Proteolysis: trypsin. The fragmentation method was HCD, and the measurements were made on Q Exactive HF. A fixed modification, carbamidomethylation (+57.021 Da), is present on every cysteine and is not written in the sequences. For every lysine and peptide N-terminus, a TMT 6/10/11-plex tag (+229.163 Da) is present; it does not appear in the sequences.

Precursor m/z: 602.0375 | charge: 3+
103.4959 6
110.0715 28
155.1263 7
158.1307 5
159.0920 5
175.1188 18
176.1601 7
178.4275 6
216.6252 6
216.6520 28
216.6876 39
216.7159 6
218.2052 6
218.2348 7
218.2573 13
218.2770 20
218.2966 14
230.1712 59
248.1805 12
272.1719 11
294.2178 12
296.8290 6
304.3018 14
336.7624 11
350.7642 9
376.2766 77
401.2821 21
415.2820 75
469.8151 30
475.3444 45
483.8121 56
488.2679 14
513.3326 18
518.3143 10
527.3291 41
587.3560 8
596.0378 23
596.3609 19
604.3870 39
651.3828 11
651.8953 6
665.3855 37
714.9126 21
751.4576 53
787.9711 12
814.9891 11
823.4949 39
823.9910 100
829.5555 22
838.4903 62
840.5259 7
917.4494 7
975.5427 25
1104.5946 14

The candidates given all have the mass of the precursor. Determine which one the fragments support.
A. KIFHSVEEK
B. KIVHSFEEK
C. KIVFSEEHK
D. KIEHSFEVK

The answer is D.

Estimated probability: 99%
Annotation: 376.2766 (y1 +K), 475.3444 (y2 +V), 604.3870 (y3 +E), 751.4576 (y4 +F), 838.4903 (y5 +S), 975.5427 (y6 +H), 1104.5946 (y7 +E), 294.2178 (b1++ +K), 350.7642 (b2++ +I), 829.5555 (b3 +E), 415.2820 (b3++), 483.8121 (b4++ +H), 527.3291 (b5++ +S), 665.3855 (b7++ +FE), 714.9126 (b8++ +V), 587.3560 (y3-NH3), 596.0378 (parent-H2O+++), 596.3609 (parent-NH3+++), 110.0715 (H immonium), 230.1712 (tag ion)